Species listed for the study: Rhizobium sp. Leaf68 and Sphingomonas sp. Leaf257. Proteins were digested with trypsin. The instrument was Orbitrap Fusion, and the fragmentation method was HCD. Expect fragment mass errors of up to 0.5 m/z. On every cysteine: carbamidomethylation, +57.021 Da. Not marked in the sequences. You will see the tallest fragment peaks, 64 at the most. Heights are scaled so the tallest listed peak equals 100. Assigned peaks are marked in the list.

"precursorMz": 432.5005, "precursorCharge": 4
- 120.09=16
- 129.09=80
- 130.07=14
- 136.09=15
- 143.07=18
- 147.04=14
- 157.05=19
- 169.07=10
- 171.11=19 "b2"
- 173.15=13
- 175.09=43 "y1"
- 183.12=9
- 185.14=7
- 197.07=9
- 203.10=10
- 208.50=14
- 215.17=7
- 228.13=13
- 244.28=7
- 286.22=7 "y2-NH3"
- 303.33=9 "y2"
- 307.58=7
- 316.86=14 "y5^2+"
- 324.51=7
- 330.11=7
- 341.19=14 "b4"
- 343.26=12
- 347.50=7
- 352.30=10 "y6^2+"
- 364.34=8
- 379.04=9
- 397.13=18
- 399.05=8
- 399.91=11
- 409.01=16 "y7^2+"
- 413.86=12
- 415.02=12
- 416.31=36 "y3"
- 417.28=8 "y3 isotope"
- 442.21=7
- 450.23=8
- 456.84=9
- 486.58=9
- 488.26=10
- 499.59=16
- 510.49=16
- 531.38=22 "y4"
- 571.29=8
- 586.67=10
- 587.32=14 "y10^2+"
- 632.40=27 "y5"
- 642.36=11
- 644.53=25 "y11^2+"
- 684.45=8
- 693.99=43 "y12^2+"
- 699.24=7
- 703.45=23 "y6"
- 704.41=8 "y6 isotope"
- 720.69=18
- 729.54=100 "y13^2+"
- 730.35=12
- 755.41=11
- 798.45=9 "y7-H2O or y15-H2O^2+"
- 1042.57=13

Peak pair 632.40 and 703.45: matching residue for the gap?
The gap comes to 71.05. The residue that fits is alanine (A), residue mass 71.04.

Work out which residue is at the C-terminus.
R, that is, arginine.

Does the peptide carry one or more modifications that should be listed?
Modifications to report: none.

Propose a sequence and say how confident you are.
* LGVAVDREALATDLKR, secure, 99%

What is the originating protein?
General secretion pathway protein GspL (HKX05_17285, A0A7Y7QTV3, Sphingomonas sanguinis), residues 315 to 330; number of other genes with the same peptide: 4.